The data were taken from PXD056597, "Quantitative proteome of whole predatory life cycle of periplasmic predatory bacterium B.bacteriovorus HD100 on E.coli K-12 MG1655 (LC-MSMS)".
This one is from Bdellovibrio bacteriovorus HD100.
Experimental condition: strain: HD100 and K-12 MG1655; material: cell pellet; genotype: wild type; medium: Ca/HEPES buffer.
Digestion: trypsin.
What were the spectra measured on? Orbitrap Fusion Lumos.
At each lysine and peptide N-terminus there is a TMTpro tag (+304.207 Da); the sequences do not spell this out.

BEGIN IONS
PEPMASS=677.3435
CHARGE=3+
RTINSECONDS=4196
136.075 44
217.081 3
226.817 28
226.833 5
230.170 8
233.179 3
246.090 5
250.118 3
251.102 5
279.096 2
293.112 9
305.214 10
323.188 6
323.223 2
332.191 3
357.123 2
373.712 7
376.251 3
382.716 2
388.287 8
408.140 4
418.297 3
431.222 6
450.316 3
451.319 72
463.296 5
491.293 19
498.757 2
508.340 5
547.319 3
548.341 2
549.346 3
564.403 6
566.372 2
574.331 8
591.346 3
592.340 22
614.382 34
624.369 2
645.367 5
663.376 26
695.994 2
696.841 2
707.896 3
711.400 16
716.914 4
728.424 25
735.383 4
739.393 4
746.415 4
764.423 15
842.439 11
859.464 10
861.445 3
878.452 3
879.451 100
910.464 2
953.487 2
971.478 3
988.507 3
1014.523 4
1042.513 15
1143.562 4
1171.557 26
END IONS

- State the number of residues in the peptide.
  It contains 11 residues.

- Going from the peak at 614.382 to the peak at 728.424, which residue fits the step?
  Measured gap 114.042 versus residue mass 114.043: a match to asparagine (N).

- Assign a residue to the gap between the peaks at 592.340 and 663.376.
  The gap comes to 71.036. The residue that fits is alanine (A), residue mass 71.037.

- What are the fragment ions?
  451.319 is y1; 614.382 is y2; 728.424 is y3; 859.464 is y4; 988.507 is y5; 491.293 is b1; 592.340 is b2; 663.376 is b3; 764.423 is b4; 879.451 is b5; 1042.513 is b6; 1171.557 is b7; 711.400 is y3-NH3; 842.439 is y4-NH3; 971.478 is y5-NH3; 574.331 is b2-H2O; 645.367 is b3-H2O; 746.415 is b4-H2O; 861.445 is b5-H2O; 463.296 is a1; 1014.523 is a6; 1143.562 is a7; 217.081 is internal-TD; 246.090 is internal-MN; 251.102 is internal-DY-CO; 279.096 is internal-DY; 293.112 is internal-YE; 408.140 is internal-DYE; 136.075 is imm Y; 305.214 is intact tag

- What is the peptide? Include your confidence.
  WTATDYEMNYK
Est. probability: 0.99

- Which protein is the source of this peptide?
  Putative lipoprotein LipL45 (Bd1035, Q6MP32), residues 138 to 148.

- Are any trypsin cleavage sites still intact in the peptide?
  Zero missed sites.

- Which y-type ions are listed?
  y1, y2, y3, y4 and y5.